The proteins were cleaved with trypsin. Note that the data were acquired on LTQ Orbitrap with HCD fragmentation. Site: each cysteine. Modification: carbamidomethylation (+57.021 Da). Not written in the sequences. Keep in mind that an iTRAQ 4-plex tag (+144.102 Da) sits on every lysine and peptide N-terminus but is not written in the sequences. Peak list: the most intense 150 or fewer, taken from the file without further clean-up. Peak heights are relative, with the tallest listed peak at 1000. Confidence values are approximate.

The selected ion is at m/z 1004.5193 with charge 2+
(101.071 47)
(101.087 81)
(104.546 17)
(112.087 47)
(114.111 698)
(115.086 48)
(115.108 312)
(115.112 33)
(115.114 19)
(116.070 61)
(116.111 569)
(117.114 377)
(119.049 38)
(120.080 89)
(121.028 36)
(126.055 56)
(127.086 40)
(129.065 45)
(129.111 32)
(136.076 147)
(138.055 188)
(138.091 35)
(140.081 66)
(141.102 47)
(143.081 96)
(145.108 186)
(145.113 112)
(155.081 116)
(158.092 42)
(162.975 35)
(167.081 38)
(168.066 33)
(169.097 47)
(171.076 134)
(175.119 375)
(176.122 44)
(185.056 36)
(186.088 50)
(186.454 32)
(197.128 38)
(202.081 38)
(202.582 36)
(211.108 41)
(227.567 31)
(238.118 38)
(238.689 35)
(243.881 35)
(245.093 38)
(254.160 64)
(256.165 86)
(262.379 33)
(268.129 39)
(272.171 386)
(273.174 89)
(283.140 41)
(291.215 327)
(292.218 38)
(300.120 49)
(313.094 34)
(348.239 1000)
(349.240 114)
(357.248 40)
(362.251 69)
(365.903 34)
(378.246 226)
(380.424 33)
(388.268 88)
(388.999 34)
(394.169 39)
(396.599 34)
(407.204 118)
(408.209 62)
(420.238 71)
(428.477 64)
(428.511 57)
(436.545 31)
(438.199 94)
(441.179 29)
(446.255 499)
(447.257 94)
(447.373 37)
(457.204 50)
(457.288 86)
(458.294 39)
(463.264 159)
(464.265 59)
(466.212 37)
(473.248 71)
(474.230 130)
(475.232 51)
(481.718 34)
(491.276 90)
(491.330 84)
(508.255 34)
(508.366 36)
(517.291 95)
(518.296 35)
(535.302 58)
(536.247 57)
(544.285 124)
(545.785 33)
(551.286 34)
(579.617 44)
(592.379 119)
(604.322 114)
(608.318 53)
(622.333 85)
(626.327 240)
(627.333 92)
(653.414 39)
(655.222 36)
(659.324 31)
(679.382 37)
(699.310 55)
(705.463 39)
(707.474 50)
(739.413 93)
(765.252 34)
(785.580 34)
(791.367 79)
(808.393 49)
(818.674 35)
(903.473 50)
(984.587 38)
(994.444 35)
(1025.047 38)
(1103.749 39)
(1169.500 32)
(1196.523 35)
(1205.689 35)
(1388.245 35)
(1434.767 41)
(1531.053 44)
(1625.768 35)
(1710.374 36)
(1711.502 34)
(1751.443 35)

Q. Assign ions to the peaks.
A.
  291.215 y1
  348.239 y2
  463.264 y3
  626.327 y4
  739.413 y5
  535.302 b4
  622.333 b5
  808.393 b7
  608.318 y4-H2O
  446.255 b3-H2O
  517.291 b4-H2O
  604.322 b5-H2O
  518.296 QIYI internal
  101.071 imm Q
  120.080 imm F
  136.076 imm Y
  145.108 intact tag
  114.111 reporter
  115.108 reporter
  115.112 reporter
  115.114 reporter
  116.111 reporter
  117.114 reporter
  292.218 y1+i
  349.240 y2+i
  447.257 b3-H2O+i
  464.265 y3+i
  627.333 y4+i

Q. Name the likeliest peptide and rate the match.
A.
* FATASADGQIYIYDGK [near certain]